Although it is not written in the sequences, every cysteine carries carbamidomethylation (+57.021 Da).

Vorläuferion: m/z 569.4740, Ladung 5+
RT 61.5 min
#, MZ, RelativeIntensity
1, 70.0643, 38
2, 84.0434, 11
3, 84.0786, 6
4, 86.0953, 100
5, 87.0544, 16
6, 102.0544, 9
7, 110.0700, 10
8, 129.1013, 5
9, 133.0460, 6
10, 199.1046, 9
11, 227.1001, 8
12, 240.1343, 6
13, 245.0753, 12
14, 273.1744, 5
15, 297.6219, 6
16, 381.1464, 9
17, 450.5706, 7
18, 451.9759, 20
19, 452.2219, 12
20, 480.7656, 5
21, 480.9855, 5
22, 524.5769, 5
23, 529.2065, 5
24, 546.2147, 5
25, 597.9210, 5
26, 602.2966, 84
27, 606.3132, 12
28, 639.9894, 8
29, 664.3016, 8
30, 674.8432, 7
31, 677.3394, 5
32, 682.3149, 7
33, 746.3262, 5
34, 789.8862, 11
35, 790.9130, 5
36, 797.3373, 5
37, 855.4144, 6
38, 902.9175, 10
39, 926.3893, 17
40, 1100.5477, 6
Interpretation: [Carbamyl]-AEHTSLDELPEETHAEVFEAHRPR, probability 0.30; or anything else, probability 0.70
Measured neutral mass: 2842.334 Da
Ion assignments:
| m/z | ion |
|---|---|
| 70.0643 | P immonium |
| 84.0434 | E-H2O immonium |
| 86.0953 | L/I immonium |
| 87.0544 | a1+ |
| 102.0544 | E immonium |
| 110.0700 | H immonium |
| 199.1046 | internal-PE-CO |
| 227.1001 | internal-PE |
| 245.0753 | internal-DE |
| 381.1464 | b3+ |
| 602.2966 | y15+++ |
| 606.3132 | y10++ |
| 639.9894 | y16+++ |
| 664.3016 | b6-H2O+ |
| 674.8432 | y11++ |
| 682.3149 | b6+ |
| 789.8862 | y13++ |
| 797.3373 | b7+ |
| 902.9175 | y15++ |
| 926.3893 | b8+ |

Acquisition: The sample was taken from Haloferax mediterranei ATCC 33500. The sample: strain: R-4 (ATCC 33500); material: membrane fraction (detergent micelles); genotype: wild type; treatment: anaerobic with 50 mM nitrate (denitrifying); time: 6 days anaerobic incubation; medium: 20% salt water with 0.5% yeast extract; extract: Triton X-100 solubilised membrane proteins; method: reversed-phase peptide LC, positive ESI QTOF, Auto MS/MS. The digesting enzyme was trypsin. MS2 fragmentation method: CID.